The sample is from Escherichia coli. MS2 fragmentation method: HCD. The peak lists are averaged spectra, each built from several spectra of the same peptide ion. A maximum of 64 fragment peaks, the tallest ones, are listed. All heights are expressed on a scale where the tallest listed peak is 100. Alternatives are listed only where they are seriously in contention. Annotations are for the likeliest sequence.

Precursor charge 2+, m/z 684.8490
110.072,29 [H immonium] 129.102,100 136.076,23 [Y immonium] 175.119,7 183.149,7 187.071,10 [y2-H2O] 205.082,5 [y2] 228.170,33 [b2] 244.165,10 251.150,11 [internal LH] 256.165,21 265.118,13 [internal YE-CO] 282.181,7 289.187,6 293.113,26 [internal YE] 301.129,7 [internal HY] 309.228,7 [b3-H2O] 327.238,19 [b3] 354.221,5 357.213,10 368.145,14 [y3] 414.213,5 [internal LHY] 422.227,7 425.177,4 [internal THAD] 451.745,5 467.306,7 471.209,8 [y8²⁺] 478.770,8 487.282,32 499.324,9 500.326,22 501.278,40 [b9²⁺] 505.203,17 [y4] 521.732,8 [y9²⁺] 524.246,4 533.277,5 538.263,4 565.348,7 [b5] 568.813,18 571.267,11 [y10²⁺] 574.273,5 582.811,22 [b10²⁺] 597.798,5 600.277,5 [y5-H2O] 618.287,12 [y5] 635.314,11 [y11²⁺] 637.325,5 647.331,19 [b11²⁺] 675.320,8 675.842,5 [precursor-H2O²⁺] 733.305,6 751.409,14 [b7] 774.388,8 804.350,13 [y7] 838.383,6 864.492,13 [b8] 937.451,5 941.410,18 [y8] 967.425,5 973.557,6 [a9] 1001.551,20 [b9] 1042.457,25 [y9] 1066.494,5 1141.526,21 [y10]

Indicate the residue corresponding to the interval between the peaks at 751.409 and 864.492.
The difference is 113.083, which corresponds to leucine or isoleucine (L/I), residue mass 113.084.

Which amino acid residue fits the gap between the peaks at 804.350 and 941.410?
The residue mass of histidine (H) is 137.059, which matches the gap of 137.060.

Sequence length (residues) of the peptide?
The peptide has 12 residues.

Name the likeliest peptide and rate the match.
1. VKVTHADLHYEG (prob. 99%)

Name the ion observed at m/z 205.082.
What appears at m/z 205.082 is y2, namely the last 2 residues (EG), charge 1+.

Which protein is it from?
Aspartate 1-decarboxylase (panD, P0A790), residues 13 to 24.